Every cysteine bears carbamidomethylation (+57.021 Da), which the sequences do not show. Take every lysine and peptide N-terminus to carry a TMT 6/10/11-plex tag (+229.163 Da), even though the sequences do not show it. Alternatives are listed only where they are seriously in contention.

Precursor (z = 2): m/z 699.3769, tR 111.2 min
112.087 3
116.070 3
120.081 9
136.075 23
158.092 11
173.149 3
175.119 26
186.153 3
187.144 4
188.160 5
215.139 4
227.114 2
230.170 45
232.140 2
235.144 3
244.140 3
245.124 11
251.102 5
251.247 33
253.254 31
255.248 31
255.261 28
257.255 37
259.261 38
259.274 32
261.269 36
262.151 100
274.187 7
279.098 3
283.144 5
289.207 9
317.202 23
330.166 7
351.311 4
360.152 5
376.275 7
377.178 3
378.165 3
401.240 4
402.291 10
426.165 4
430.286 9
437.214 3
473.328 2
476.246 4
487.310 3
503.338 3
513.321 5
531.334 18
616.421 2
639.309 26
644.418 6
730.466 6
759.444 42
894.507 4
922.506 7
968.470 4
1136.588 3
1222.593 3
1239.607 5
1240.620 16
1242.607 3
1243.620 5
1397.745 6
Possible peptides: {"SITIDYVDSR": "99%"}
Modified residues: only the fixed ones
Chemical formula: C58[13C]4H101N14[15N]O21
Calculated monoisotopic mass: 1396.7401 Da
Mass error: -0.6 ppm
Cleavages seen: 9 of 9
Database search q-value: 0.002
Observed mass: 1396.739 Da
Specificity: one end was not made by the enzyme
Residues the ladder does not order: none
What each peak is:
112.087 3 Imm-R-NH3
116.070 3 unknown
120.081 9 unknown
136.075 23 Imm-Y
158.092 11 y1-NH3
173.149 3 unknown
175.119 26 y1
186.153 3 unknown
187.144 4 internal IT-CO
188.160 5 unknown
215.139 4 internal IT
227.114 2 unknown
230.170 45 cleaved tag
232.140 2 unknown
235.144 3 unknown
244.140 3 y2-H2O
245.124 11 y2-NH3
251.102 5 internal DY-CO
251.247 33 unknown
253.254 31 unknown
255.248 31 unknown
255.261 28 unknown
257.255 37 unknown
259.261 38 unknown
259.274 32 unknown
261.269 36 unknown
262.151 100 y2
274.187 7 unknown
279.098 3 internal DY
283.144 5 unknown
289.207 9 a1
317.202 23 b1
330.166 7 internal TID
351.311 4 unknown
360.152 5 y3-NH3
376.275 7 unknown
377.178 3 y3
378.165 3 internal DYV
401.240 4 unknown
402.291 10 a2
426.165 4 unknown
430.286 9 b2
437.214 3 unknown
473.328 2 unknown
476.246 4 y4
487.310 3 unknown
503.338 3 a3
513.321 5 b3-H2O
531.334 18 b3
616.421 2 a4
639.309 26 y5
644.418 6 b4
730.466 6 unknown
759.444 42 b5
894.507 4 a6
922.506 7 b6
968.470 4 y8
1136.588 3 unknown
1222.593 3 unknown
1239.607 5 unknown
1240.620 16 unknown
1242.607 3 unknown
1243.620 5 unknown
1397.745 6 p

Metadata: This sample is of Mytilus galloprovincialis origin. Recorded for this sample: material: oocytes; multiplexed conditions: seawater control, DMSO 1.5 M, ethylene glycol 1.5 M, each cryoprotectant with flash freezing or monitored slow freezing; fraction: 3. Proteolytic enzyme: trypsin. Spectra from LTQ Orbitrap Elite.